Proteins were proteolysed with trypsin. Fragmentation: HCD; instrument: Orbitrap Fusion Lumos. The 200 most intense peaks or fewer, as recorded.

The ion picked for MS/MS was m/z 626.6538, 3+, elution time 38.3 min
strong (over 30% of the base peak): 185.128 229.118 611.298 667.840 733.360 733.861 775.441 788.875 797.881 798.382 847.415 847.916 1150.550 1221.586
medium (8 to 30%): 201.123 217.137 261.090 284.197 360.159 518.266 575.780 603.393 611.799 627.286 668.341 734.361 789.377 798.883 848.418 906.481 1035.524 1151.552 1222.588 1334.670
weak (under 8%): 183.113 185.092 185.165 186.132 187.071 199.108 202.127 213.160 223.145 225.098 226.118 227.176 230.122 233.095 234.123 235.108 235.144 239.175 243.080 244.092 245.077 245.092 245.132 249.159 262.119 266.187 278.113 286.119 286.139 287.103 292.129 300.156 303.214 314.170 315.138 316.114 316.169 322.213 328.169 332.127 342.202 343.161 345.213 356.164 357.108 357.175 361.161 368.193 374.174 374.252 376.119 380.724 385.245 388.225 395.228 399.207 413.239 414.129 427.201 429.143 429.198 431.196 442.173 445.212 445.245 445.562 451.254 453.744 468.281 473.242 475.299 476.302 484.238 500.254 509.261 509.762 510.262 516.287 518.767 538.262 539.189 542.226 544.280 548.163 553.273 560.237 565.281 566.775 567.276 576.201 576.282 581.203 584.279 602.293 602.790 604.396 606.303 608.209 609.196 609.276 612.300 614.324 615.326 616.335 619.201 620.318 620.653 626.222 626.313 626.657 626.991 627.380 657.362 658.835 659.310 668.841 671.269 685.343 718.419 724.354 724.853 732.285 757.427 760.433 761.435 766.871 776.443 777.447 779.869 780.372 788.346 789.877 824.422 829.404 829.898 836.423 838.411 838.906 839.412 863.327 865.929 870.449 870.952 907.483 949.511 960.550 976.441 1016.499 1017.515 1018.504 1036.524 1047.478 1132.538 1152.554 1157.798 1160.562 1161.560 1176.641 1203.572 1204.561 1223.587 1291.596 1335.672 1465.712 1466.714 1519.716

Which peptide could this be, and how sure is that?
ALVEMLADEMGDKTAKR
Assignment confidence: near certain

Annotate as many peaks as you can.
185.13 [b2], 185.17 [internal-LV-CO], 186.13 [b2 isotope], 187.07 [internal-AD], 201.12 [internal-VE-CO], 202.13 [internal-VE-CO isotope], 213.16 [internal-LV], 217.14 [internal-ML-CO], 229.12 [internal-VE], 230.12 [internal-VE isotope], 233.10 [internal-EM-CO], 243.08 [internal-EM-H2O], 245.08 [internal-DE], 245.13 [internal-ML], 261.09 [internal-EM], 266.19 [b3-H2O], 284.20 [b3], 300.16 [internal-LAD], 303.21 [y2], 316.11 [internal-ADE], 316.17 [internal-MLA], 342.20 [internal-LVE], 356.16 [internal-EML-H2O], 360.16 [internal-VEM], 361.16 [internal-VEM isotope], 374.17 [internal-EML], 374.25 [y3], 376.12 [internal-DEM], 385.25 [a4], 388.23 [y7^2+], 395.23 [b4-H2O], 413.24 [b4], 429.20 [internal-LADE], 431.20 [internal-MLAD], 445.21 [internal-EMLA], 453.74 [y8^2+], 473.24 [internal-LVEM], 475.30 [y4], 476.30 [y4 isotope], 509.26 [y9-H2O^2+], 509.76 [y9-H2O^2+ isotope], 510.26 [y9-H2O^2+ 2nd isotope], 516.29 [a5], 518.27 [y9^2+], 518.77 [y9^2+ isotope], 544.28 [b5], 565.28 [y15^3+], 566.78 [y10-H2O^2+], 567.28 [y10-H2O^2+ isotope], 575.78 [y10^2+], 576.28 [y10^2+ isotope], 602.29 [y11-H2O^2+], 602.79 [y11-H2O^2+ isotope], 603.39 [y5], 604.40 [y5 isotope], 611.30 [y11^2+], 611.80 [y11^2+ isotope], 612.30 [y11^2+ 2nd isotope], 626.66 [p^3+], 626.99 [p^3+ isotope], 657.36 [b6], 658.84 [y12-H2O^2+], 667.84 [y12^2+], 668.34 [y12^2+ isotope], 668.84 [y12^2+ 2nd isotope], 718.42 [y6], 724.35 [y13-H2O^2+], 724.85 [y13-H2O^2+ isotope], 733.36 [y13^2+], 733.86 [y13^2+ isotope], 734.36 [y13^2+ 2nd isotope], 757.43 [y7-H2O], 775.44 [y7], 776.44 [y7 isotope], 777.45 [y7 2nd isotope], 788.88 [y14-H2O^2+], 789.38 [y14-H2O^2+ isotope], 789.88 [y14-H2O^2+ 2nd isotope], 797.88 [y14^2+], 798.38 [y14^2+ isotope], 798.88 [y14^2+ 2nd isotope], 838.41 [y15-H2O^2+], 838.91 [y15-H2O^2+ isotope], 839.41 [y15-H2O^2+ 2nd isotope], 847.42 [y15^2+], 847.92 [y15^2+ isotope], 848.42 [y15^2+ 2nd isotope], 906.48 [y8], 907.48 [y8 isotope], 1017.52 [y9-H2O], 1018.50 [y9-NH3], 1035.52 [y9], 1036.52 [y9 isotope], 1132.54 [y10-H2O], 1150.55 [y10], 1151.55 [y10 isotope], 1152.55 [y10 2nd isotope], 1203.57 [y11-H2O], 1204.56 [y11-NH3], 1221.59 [y11], 1222.59 [y11 isotope], 1223.59 [y11 2nd isotope], 1334.67 [y12], 1335.67 [y12 isotope], 1465.71 [y13], 1466.71 [y13 isotope]